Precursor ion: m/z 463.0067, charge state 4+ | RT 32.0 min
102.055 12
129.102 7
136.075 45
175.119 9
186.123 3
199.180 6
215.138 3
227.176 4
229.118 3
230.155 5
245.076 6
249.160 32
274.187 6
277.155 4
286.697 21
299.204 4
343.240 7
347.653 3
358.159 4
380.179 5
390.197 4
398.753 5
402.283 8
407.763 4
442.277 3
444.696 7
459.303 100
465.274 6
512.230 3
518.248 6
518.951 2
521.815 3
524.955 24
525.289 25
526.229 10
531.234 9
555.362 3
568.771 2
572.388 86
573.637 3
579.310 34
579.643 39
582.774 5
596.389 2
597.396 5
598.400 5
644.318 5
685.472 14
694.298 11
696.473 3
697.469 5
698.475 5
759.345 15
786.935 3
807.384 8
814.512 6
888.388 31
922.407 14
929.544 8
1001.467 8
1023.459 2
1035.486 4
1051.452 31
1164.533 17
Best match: LYC[Propionamide]RAEIDEILGKVR, moderate, 70%
Assignments: y4 459.303; y5 572.388; imm. Y 136.075; y14 3+ isotope 579.643; y14 3+ 579.310; a2 249.160; y13 3+ isotope 525.289; y13 3+ 524.955; y5 2+ 286.697; b9 1164.533; y6 685.472; imm. E 102.055; y1 175.119; int. C[Propionamide]RAE 531.234; y3 402.283; y8 929.544; b6 807.384; y6 2+ 343.240; int. DE 245.076; int. IL-CO 199.180; y7 814.512; y2 274.187; b8 2+ 518.248; y8 2+ 465.274; y7-H2O 2+ 398.753; b9 2+ 582.774; y4 2+ 230.155; y7 2+ 407.763; int. IL 227.176; b8 1035.486; int. EID 358.159; b2 277.155; int. ID 229.118; y4-NH3 442.277; y9 2+ 521.815; int. GK 186.123; y5-NH3 555.362; y13 2+ 786.935

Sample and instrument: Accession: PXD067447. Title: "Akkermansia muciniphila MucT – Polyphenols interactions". Sample organism: Akkermansia muciniphila ATCC BAA-835. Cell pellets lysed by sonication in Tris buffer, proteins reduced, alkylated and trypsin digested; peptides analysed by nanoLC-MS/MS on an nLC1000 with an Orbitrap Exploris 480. Sample conditions: strain: MucT (ATCC BAA-835); material: cells; medium: basal medium; treatment: vehicle control; time: 12 h. Proteolytic enzyme: trypsin. Peptides were fragmented with HCD and the spectra were recorded on Orbitrap Exploris 480.